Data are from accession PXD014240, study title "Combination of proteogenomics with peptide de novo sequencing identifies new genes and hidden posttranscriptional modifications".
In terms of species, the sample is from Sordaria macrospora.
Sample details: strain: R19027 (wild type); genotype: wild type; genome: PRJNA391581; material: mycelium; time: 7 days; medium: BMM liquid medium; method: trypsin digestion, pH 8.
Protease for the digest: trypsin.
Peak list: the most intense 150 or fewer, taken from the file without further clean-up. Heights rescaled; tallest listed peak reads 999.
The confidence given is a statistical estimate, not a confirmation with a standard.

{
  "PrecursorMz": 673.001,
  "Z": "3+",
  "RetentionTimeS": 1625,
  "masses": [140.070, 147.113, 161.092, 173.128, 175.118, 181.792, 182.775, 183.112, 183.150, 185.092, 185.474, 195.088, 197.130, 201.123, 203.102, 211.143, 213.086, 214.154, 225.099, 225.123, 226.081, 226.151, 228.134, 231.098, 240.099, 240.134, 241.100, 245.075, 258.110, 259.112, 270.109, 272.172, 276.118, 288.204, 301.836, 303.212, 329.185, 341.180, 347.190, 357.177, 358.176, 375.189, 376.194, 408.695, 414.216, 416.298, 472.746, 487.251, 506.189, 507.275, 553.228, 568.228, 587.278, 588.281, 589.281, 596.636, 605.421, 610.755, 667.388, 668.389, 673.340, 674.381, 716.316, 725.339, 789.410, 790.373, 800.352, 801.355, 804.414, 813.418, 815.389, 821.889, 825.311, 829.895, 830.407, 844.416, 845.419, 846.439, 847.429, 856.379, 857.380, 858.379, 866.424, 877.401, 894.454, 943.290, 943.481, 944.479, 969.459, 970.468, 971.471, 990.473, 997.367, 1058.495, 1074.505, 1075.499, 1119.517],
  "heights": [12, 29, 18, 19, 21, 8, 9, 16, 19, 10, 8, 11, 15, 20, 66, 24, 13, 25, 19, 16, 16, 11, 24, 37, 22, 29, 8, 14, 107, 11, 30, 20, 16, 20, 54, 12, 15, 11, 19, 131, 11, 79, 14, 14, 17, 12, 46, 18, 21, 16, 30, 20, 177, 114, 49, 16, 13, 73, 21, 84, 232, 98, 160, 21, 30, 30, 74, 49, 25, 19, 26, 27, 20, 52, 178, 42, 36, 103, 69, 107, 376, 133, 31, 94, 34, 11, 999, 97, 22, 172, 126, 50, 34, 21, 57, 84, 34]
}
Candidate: TEKPLFENDPGDEEIRK 99%
Mods: none; Molecular formula: C87H137N23O32; Monoisotopic mass: 2015.9800 Da; Share of listed intensity explained: 32%; Source protein: Protein N-terminal and lysine N-methyltransferase EFM7 (EFM7, A0A8S8ZCM8); Protein positions: 244-260; Residues the ladder does not order: T1-E2, P4-N8, D12-E14
What each peak is: y1 at 147.113, a2 at 203.102, b2-H2O at 213.086, b2 at 231.098, DPG internal at 270.109, y2 at 303.212, y5-NH3 2+ at 329.185, b3-H2O at 341.180, b7-H2O 2+ at 414.216, y3 at 416.298, PLFE internal at 487.251, FEND internal at 506.189, y12-NH3 2+ at 716.316, y6 at 789.410, y14 2+ at 829.895, y7 at 846.439, y8 at 943.481, y8 isotope at 944.479, y9 at 1058.495, b9 at 1074.505
Likely interfering peptide: SSTVIGPDPDAER (2+, m/z 672.32): y1 at 175.118, b3 at 276.118, b4 at 375.189, y5 at 587.278, y8 at 856.379, y9 at 969.459